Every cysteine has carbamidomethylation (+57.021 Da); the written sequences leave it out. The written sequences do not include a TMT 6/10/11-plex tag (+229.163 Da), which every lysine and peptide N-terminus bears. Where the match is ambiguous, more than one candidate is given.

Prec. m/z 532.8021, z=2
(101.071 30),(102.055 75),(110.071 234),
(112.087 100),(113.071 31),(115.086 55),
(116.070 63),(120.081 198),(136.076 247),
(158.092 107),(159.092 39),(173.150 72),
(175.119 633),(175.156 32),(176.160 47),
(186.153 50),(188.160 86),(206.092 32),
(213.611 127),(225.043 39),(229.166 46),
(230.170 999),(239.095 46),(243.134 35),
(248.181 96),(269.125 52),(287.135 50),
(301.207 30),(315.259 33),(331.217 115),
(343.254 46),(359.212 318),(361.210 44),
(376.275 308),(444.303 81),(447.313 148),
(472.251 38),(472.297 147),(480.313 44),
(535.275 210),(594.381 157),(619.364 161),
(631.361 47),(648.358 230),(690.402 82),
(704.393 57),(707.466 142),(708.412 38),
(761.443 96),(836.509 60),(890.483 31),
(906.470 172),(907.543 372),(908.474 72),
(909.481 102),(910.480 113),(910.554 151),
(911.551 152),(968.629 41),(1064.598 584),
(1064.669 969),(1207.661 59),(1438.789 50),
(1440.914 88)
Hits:
1. MSSLLER	0.95
Modifications: only the fixed ones | Chemical formula: C42[13C]4H82N11[15N]O14S | Error: -0.2 ppm | Matched intensity: 35% | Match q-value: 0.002 | Organism: Homo sapiens | Order taken from the database: none
Assignments:
- imm E, 102.06
- imm R-NH3, 112.09
- y1-NH3, 158.09
- y1, 175.12
- whole tag, 230.17
- y2-NH3, 287.14
- b1, 361.21
- b3, 535.28
- b4, 648.36
- y6, 704.39
- b5, 761.44
- b6, 890.48
- parent, 1064.60

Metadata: Origin (species): Homo sapiens. Sample conditions: material: esophageal biopsy; multiplexed: Barrett's esophagus, paired adjacent normal and non-Barrett's control biopsies. Proteolysis: trypsin. Data were collected on Q Exactive HF-X. Fragments with a clear isotope pattern were recalculated as singly charged ions.